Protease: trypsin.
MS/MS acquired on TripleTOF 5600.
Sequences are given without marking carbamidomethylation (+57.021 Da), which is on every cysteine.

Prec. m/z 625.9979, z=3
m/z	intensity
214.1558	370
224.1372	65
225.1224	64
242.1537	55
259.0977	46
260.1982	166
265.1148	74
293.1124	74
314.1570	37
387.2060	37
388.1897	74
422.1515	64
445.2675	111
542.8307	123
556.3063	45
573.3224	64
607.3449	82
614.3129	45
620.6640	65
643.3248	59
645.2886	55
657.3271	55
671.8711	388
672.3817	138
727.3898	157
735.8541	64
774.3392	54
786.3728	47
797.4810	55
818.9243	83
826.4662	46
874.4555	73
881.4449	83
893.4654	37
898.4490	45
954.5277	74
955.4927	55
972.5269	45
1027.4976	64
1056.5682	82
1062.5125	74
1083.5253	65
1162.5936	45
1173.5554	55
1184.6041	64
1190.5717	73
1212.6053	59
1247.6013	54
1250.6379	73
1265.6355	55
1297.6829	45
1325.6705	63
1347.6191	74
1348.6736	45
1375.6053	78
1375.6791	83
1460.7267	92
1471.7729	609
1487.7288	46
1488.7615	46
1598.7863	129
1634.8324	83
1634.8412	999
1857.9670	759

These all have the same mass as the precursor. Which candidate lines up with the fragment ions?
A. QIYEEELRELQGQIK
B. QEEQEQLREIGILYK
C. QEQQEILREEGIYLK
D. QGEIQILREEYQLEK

Best fit: A

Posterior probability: 0.99
What each peak is: {"y(13)": 1634.8412, "y(12)": 1471.7729, "y(11)++": 671.8711, "a(2)": 214.1558, "y(2)": 260.1982, "y(12)-H2O++": 727.3898, "b(13)-H2O": 1598.7863, "y(9)++": 542.8307, "y(10)++": 607.3449, "y(8)-NH3": 954.5277, "int(YE)": 293.1124, "b(3)-NH3": 388.1897, "y(14)++": 874.4555, "b(9)": 1190.5717, "b(2)-H2O": 224.1372, "b(2)-NH3": 225.1224, "b(12)-H2O++": 735.8541, "b(10)-H2O++": 643.3248, "b(2)": 242.1537, "b(9)-NH3": 1173.5554, "b(5)-H2O": 645.2886, "b(6)-H2O": 774.3392, "b(12)": 1488.7615, "y(5)-NH3": 556.3063, "b(3)-H2O": 387.2060}